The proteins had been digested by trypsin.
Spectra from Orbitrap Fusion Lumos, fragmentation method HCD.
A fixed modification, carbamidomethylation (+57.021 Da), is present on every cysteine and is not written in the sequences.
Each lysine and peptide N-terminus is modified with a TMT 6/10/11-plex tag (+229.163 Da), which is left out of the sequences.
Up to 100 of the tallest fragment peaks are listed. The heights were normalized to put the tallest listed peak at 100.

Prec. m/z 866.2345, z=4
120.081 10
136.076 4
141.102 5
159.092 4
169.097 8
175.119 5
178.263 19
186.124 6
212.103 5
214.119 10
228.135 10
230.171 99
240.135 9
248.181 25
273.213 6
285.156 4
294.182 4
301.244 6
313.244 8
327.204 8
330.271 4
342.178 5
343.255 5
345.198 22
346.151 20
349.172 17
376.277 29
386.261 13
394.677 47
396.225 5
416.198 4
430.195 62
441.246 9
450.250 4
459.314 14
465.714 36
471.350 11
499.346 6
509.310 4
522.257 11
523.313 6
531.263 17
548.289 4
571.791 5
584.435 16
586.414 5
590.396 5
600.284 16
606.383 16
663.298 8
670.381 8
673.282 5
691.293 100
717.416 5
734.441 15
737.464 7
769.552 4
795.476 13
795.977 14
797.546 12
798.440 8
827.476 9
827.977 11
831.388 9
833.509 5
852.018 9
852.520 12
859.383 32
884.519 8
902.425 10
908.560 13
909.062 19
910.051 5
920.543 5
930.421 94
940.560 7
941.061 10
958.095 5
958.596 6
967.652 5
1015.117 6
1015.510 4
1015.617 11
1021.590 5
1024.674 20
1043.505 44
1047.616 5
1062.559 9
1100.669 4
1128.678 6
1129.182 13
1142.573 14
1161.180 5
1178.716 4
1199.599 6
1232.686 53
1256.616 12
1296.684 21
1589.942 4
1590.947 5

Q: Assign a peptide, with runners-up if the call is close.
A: N[Deamidated]GECPAALVGGINVLLKPNTSVQFM[Oxidation]K (very high, 99%)

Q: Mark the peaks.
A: 120.081 imm. F | 214.119 internal-VGG | 228.135 internal-GGI | 230.171 intact tag | 240.135 internal-PAA | 285.156 internal-GIN | 327.204 internal-INV | 342.178 internal-GGIN | 345.198 b1+ | 376.277 y1+ | 459.314 y2-CH4SO+ | 509.310 internal-PAALVG | 523.313 y2+ | 531.263 b3+ | 584.435 internal-LLK | 606.383 y3-CH4SO+ | 663.298 a4+ | 670.381 y3+ | 673.282 b4-H2O+ | 691.293 b4+ | 734.441 y4-CH4SO+ | 795.476 y10-CH4SO++ | 795.977 y10-CH4SO++ M+1 | 798.440 y4+ | 827.476 y10++ | 827.977 y10++ M+1 | 831.388 a6+ | 833.509 y5-CH4SO+ | 859.383 b6+ | 902.425 a7+ | 908.560 y12-CH4SO++ | 909.062 y12-CH4SO++ M+1 | 920.543 y6-CH4SO+ | 930.421 b7+ | 940.560 y12++ | 941.061 y12++ M+1 | 1015.510 a8+ | 1021.590 y7-CH4SO+ | 1043.505 b8+ | 1142.573 b9+ | 1199.599 b10+ | 1232.686 y9-CH4SO+ | 1256.616 b11+ | 1296.684 y9+ | 1589.942 y10-CH4SO+ | 1590.947 y10-CH4SO+ M+1

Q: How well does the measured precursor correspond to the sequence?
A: The calculated m/z is 866.2330, so the error is +1.7 ppm.